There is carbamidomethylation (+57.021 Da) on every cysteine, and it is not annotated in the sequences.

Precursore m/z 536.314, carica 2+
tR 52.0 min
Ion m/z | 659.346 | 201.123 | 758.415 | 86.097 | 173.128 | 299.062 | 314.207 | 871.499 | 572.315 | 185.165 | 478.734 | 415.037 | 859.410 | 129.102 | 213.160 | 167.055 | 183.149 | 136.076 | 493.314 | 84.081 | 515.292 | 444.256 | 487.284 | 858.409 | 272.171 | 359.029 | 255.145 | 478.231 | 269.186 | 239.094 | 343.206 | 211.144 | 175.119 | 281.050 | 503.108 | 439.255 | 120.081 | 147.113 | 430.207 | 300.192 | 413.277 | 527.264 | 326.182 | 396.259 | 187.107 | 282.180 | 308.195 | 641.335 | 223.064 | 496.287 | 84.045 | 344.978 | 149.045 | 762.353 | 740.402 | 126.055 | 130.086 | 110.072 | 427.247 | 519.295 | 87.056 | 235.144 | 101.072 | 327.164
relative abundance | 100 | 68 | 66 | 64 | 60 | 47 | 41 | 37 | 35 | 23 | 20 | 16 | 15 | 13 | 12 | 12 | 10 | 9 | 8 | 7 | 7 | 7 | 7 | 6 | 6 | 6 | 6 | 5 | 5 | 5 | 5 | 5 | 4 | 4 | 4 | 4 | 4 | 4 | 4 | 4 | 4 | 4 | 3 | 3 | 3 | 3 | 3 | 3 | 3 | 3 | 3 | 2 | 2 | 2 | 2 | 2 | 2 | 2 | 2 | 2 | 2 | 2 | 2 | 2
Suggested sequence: SIIVSGATAPR
Est. probability: 0.99
PTMs: none
Explained intensity: 68%
Cleavages seen: 9 of 10
Organism: Homo sapiens
Neutral mass: 1070.613 Da
Residues whose order the peaks leave open: S1-I2
Fragment ions:
ion	m/z
y(1)+	175.119
y(2)+	272.171
y(3)+	343.206
y(4)+	444.256
y(5)+	515.292
y(6)+	572.315
y(7)+	659.346
y(8)+	758.415
y(9)+	871.499
b(2)+	201.123
b(3)+	314.207
b(4)+	413.277
y(2)-NH3+	255.145
y(3)-NH3+	326.182
y(7)-H2O+	641.335
y(8)-H2O+	740.402
y(9)-H2O++	427.247
a(2)+	173.128
int(IV-CO)	185.165
int(VS)	187.107
int(IV)	213.160
int(IVS-H2O)	282.180
int(IVS)	300.192
imm. L/I	86.097

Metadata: organism=Homo sapiens. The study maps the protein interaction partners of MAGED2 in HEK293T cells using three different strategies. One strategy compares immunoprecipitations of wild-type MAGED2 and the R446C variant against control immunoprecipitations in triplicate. Recorded for this sample: strain: HEK293T; material: cells. The peptides result from digestion with trypsin. MS/MS fragmentation: HCD.